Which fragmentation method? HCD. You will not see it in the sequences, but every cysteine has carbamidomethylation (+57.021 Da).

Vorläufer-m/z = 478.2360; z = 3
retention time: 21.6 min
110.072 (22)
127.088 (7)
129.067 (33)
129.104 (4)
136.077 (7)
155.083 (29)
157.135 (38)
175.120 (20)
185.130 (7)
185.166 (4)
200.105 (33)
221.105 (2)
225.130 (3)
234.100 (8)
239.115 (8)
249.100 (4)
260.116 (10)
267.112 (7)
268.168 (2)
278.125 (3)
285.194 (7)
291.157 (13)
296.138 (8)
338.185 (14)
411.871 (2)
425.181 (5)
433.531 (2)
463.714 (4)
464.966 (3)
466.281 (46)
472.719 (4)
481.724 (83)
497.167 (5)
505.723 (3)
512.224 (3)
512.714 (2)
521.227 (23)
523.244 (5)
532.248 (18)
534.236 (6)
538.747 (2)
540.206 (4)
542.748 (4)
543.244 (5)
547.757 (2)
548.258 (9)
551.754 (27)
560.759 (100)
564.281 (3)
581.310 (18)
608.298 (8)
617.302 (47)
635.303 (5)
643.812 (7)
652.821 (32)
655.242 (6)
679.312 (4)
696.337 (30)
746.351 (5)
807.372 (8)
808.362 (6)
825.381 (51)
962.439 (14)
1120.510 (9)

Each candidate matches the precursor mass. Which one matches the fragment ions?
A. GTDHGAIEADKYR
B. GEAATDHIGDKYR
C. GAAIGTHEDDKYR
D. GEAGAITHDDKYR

Best fit: C

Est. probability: 0.99
Fragment annotation: 110.07 (immonium H), 129.07 (b2), 136.08 (immonium Y), 157.14 (internal AI-CO), 175.12 (y1), 185.13 (internal AI), 200.11 (b3), 221.11 (internal TH-H2O), 225.13 (y3-NH3 2+), 239.12 (internal TH), 249.10 (internal HE-H2O), 267.11 (internal HE), 278.13 (internal GTH-H2O), 291.16 (y4 2+), 296.14 (internal GTH), 338.19 (y2), 411.87 (y10 3+), 425.18 (internal GTHE), 466.28 (y3), 472.72 (y7-H2O 2+), 481.72 (y7 2+), 497.17 (internal HEDD), 523.24 (y8-H2O 2+), 532.25 (y8 2+), 548.26 (b11 2+), 551.75 (y9-H2O 2+), 560.76 (y9 2+), 564.28 (y4-NH3), 581.31 (y4), 608.30 (y10-H2O 2+), 617.30 (y10 2+), 643.81 (y11-H2O 2+), 652.82 (y11 2+), 679.31 (y5-NH3), 696.34 (y5), 807.37 (y6-H2O), 808.36 (y6-NH3), 825.38 (y6), 962.44 (y7), 1120.51 (y9)